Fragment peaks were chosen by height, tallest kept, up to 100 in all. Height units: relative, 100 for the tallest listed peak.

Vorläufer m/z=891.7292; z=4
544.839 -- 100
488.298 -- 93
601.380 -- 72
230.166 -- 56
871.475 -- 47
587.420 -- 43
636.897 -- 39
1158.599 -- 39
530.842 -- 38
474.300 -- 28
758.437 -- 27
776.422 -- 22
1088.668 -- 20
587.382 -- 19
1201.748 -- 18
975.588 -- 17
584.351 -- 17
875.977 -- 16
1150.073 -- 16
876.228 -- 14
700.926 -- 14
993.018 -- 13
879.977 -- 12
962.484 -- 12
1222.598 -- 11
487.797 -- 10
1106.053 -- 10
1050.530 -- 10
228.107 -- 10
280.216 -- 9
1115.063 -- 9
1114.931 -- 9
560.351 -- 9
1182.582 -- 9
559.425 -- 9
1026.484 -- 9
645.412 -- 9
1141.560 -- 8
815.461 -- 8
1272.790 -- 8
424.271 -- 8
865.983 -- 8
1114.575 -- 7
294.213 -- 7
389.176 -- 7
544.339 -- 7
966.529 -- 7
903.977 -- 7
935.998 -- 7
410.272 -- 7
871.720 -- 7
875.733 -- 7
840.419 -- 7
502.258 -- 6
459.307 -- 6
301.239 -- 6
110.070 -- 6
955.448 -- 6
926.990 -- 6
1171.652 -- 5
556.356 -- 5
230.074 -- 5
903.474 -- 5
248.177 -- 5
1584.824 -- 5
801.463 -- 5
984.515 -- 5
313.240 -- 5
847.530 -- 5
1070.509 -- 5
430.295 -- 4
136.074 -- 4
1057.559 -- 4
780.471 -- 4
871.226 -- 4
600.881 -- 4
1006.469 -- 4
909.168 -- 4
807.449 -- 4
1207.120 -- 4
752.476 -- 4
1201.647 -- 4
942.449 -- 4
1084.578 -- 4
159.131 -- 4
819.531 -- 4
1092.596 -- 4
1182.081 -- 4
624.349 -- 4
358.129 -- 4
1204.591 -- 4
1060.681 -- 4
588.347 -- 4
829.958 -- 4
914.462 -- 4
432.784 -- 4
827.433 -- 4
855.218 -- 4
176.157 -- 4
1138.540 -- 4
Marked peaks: 136.074 imm Y; 230.074 int(DN); 230.166 intact tag; 294.213 b1^2; 358.129 int(QDN); 389.176 int(PYQ); 424.271 b3^2; 459.307 y2-CH4SO; 488.298 b4^2; 502.258 int(PYQL); 544.839 b5^2; 559.425 a1; 560.351 y3-CH4SO; 584.351 int(PEK[+229.1629]); 587.420 b1; 588.347 int(ETK[+229.1629]); 601.380 b6^2; 624.349 y3; 636.897 b7^2; 700.926 b8^2; 758.437 b9^2; 776.422 y5-CH4SO; 780.471 int(PEK[+229.1629]PV); 815.461 b10^2; 819.531 a3; 840.419 y5; 847.530 b3; 871.475 b11-NH3^2; 875.733 precursor-CH4SO^4; 875.977 precursor-CH4SO^4 13C; 876.228 precursor-CH4SO^4 13C2; 879.977 b11^2; 903.474 y12^2; 903.977 y12^2 13C; 955.448 y6; 962.484 y7-CH4SO; 975.588 b4; 984.515 b13-NH3^2; 993.018 b13^2; 1026.484 y7; 1060.681 a5; 1088.668 b5; 1150.073 y17-CH4SO^2; 1158.599 y9-CH4SO; 1171.652 b14^2; 1182.081 y17^2; 1182.582 y17^2 13C; 1201.748 b6; 1204.591 y9-H2O; 1222.598 y9; 1272.790 b7
Ranking:
#1 [+229.1629]-K[+229.1629]PYQLIAQDNEPEK[+229.1629]PVADSETK[+229.1629]M[+15.9949] - 99%
Modifications: a TMT 6/10/11-plex tag on the N-terminus, a TMT 6/10/11-plex tag on K1, a TMT 6/10/11-plex tag on K14, a TMT 6/10/11-plex tag on K22 and oxidation on M23
Molecular formula: C146[13C]16H263N33[15N]4O49S
Calculated monoisotopic mass: 3562.9364 Da
Share of listed intensity explained: 72%
Bond coverage: 16 of 22
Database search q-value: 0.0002
Precursor neutral mass: 3562.888 Da
Stretches of unproven order: P2-Y3, P12-E13, P15-V16, S19-E20, T21-M23

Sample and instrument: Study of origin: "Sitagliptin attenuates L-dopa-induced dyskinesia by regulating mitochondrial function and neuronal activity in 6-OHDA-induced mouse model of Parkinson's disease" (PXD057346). Sample organism: Mus musculus. Experimental condition: run type: fraction series; material: striatum; mixed conditions: vehicle + L-dopa and sitagliptin + L-dopa; fraction: fraction 11. Digested with trypsin. MS2 spectra: HCD, acquired on Orbitrap Exploris 240.